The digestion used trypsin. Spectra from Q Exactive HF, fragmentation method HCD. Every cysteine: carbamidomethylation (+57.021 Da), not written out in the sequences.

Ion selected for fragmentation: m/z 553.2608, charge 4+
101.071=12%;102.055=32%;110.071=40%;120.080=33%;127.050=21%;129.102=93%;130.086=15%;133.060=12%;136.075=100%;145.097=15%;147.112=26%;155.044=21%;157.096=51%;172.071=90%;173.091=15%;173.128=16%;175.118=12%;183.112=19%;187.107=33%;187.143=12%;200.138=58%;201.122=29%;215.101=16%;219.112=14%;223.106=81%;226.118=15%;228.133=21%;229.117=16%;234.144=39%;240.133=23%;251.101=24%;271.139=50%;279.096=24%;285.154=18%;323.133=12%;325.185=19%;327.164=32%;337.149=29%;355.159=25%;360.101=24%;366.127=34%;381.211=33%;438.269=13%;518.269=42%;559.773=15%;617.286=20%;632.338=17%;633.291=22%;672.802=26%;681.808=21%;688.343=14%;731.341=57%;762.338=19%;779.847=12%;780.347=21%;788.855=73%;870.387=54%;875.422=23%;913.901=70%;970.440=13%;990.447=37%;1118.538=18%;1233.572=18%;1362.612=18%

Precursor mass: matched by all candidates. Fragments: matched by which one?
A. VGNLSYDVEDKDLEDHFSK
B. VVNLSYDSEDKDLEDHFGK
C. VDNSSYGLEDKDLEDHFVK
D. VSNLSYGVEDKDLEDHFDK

A fits best. Match counts for b and y ions: 21 for A, 2 for B, 2 for C and 2 for D.

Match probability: 99%
Peak labels:
147.112	y1
234.144	y2
381.211	y3
518.269	y4
633.291	y5
762.338	y6
875.422	y7
990.447	y8
1118.538	y9
559.773	y9(2+)
1233.572	y10
617.286	y10(2+)
1362.612	y11
681.808	y11(2+)
731.341	y12(2+)
788.855	y13(2+)
870.387	y14(2+)
913.901	y15(2+)
970.440	y16(2+)
157.096	b2
271.139	b3
130.086	y1-NH3
672.802	y11-H2O(2+)
779.847	y13-H2O(2+)
780.347	y13-NH3(2+)
129.102	a2
172.071	int. GN
173.128	int. LS-CO
183.112	int. LS-H2O
187.107	int. DV-CO
200.138	int. NL-CO
201.122	int. LS
215.101	int. DV
223.106	int. SY-CO
228.133	int. NL
229.117	int. VE
251.101	int. SY
279.096	int. YD
285.154	int. GNL
366.127	int. SYD
102.055	imm E
110.071	imm H
120.080	imm F
136.075	imm Y